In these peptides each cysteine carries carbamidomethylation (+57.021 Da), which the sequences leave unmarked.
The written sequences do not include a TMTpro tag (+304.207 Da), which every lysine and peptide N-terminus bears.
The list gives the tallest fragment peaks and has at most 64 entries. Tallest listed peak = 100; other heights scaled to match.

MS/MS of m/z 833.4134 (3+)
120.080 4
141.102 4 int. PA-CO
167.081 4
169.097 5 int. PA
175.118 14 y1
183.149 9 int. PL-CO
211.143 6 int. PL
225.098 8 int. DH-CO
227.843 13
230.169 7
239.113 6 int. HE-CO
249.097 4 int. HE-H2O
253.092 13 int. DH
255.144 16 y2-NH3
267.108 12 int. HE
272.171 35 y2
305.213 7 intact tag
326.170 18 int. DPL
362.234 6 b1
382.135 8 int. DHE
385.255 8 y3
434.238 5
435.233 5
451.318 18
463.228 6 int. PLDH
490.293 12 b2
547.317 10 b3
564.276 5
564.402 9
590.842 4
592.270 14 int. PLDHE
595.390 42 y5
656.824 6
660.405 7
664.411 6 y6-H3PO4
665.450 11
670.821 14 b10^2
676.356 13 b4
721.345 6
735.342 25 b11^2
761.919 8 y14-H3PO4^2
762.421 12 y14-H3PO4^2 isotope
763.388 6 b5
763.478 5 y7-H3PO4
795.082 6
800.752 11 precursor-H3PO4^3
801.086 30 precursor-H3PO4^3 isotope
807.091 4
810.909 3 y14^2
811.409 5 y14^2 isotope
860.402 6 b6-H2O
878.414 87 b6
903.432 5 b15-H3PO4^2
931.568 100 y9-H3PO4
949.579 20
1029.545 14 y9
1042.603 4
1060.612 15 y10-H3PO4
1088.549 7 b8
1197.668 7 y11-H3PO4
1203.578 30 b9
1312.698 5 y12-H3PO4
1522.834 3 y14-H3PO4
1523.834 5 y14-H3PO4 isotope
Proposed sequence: GQGESDPLDHEPAVS(ph)PLLPR [very strong, 99%]
Mods: phosphorylation on S15
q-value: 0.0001
From protein: Tyrosine-protein kinase ABL1 (ABL1, P00519)
Residues: 555-574
Organism: Homo sapiens
Order taken from the database: P7-L8, P12-S15, P16-L17

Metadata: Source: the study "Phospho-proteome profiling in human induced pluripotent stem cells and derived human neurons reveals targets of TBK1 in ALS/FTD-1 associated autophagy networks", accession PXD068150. Species sampled: Homo sapiens. Sample conditions: method: TMTpro 18-plex, Orbitrap HCD MS2. The sample was digested using trypsin. Fragmentation: HCD.